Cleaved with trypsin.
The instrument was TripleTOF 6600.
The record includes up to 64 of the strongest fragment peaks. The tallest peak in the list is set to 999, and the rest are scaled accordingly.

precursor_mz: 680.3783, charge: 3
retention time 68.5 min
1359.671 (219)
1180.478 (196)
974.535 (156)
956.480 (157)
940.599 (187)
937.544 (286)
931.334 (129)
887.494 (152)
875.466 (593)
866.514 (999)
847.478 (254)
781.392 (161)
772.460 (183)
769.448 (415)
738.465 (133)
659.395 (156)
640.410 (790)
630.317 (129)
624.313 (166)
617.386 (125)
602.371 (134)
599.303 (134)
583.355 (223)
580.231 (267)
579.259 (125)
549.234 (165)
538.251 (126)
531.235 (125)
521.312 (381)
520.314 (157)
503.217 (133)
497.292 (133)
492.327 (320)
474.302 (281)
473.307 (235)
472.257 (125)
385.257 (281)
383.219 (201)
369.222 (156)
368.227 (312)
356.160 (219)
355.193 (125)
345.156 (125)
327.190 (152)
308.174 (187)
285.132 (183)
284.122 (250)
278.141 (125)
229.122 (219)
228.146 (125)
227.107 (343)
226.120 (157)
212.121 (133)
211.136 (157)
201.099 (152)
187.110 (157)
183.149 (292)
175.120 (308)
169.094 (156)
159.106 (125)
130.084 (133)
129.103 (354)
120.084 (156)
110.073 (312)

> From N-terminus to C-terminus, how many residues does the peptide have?
Its length is 19 residues.

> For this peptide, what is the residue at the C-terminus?
Arginine [R].

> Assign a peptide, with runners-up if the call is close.
VIGLHPEEVQAPEGVVPLR
How sure: 0.99

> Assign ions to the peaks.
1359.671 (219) unknown
1180.478 (196) unknown
974.535 (156) b9
956.480 (157) unknown
940.599 (187) unknown
937.544 (286) y9
931.334 (129) unknown
887.494 (152) unknown
875.466 (593) b8
866.514 (999) y8
847.478 (254) unknown
781.392 (161) unknown
772.460 (183) unknown
769.448 (415) y7
738.465 (133) unknown
659.395 (156) unknown
640.410 (790) y6
630.317 (129) unknown
624.313 (166) unknown
617.386 (125) b6
602.371 (134) unknown
599.303 (134) unknown
583.355 (223) unknown
580.231 (267) unknown
579.259 (125) unknown
549.234 (165) unknown
538.251 (126) unknown
531.235 (125) unknown
521.312 (381) unknown
520.314 (157) unknown
503.217 (133) unknown
497.292 (133) unknown
492.327 (320) unknown
474.302 (281) unknown
473.307 (235) unknown
472.257 (125) unknown
385.257 (281) y3
383.219 (201) unknown
369.222 (156) unknown
368.227 (312) y3-NH3
356.160 (219) unknown
355.193 (125) unknown
345.156 (125) unknown
327.190 (152) unknown
308.174 (187) GLH internal
285.132 (183) unknown
284.122 (250) unknown
278.141 (125) unknown
229.122 (219) unknown
228.146 (125) unknown
227.107 (343) unknown
226.120 (157) unknown
212.121 (133) unknown
211.136 (157) unknown
201.099 (152) unknown
187.110 (157) unknown
183.149 (292) unknown
175.120 (308) y1
169.094 (156) unknown
159.106 (125) unknown
130.084 (133) unknown
129.103 (354) unknown
120.084 (156) unknown
110.073 (312) immonium H

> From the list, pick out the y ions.
y1, y3, y6, y7, y8 and y9.

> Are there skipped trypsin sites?
Count: 0.

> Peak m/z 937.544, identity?
The annotation at m/z 937.544 is y9, which stands for the last 9 residues (APEGVVPLR), charge 1+.

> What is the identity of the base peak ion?
m/z 866.514 is due to y8, that is, the last 8 residues (PEGVVPLR), charge 1+.